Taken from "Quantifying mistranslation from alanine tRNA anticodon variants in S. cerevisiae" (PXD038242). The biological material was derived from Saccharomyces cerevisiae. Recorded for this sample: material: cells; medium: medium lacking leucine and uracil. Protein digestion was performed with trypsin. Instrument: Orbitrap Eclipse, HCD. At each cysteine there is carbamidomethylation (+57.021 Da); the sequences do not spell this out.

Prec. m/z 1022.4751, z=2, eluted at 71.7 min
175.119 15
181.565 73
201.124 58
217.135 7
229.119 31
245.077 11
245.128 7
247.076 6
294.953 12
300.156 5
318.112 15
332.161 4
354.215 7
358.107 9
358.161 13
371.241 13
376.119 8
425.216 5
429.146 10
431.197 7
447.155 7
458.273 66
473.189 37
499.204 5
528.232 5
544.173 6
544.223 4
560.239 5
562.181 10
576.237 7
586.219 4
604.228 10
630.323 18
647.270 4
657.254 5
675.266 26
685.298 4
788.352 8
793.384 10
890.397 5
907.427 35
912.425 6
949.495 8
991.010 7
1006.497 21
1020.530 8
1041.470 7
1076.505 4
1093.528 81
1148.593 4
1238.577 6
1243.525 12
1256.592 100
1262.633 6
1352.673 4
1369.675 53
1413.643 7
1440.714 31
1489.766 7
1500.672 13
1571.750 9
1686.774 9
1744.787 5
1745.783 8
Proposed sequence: DIEDMALYSVNYGDSPVR - very strong
Modifications: none | Molecular formula: C88H134N22O32S | Theoretical neutral mass: 2042.9255 Da | Bonds covered: 14 of 17 | From protein: Styryl dye vacuolar localization protein 3 (SVL3, Q03088) | Organism: Saccharomyces cerevisiae | Precursor neutral mass: 2042.936 Da
Fragment annotation:
175.12 y1
371.24 y3
458.27 y4
630.32 y6
793.38 y7
907.43 y8
1006.50 y9
1093.53 y10
1256.59 y11
1369.68 y12
1440.71 y13
1571.75 y14
1686.77 y15
229.12 b2
358.16 b3
473.19 b4
604.23 b5
675.27 b6
788.35 b7
354.22 y3-NH3
890.40 y8-NH3
1076.51 y10-NH3
1238.58 y11-H2O
586.22 b5-H2O
657.25 b6-H2O
201.12 a2
576.24 a5
647.27 a6
245.08 internal ED
247.08 internal DM
318.11 internal DMA
358.11 internal EDM-H2O
376.12 internal EDM
431.20 internal DMAL
447.16 internal EDMA
Likely interfering peptide: LFQASTMDAASQDPIGGLNQASGTSLSEIR/3 at m/z 1022.50, with y9 949.50, y10 1020.53, y11 1148.59, y12 1262.63, y15 1489.77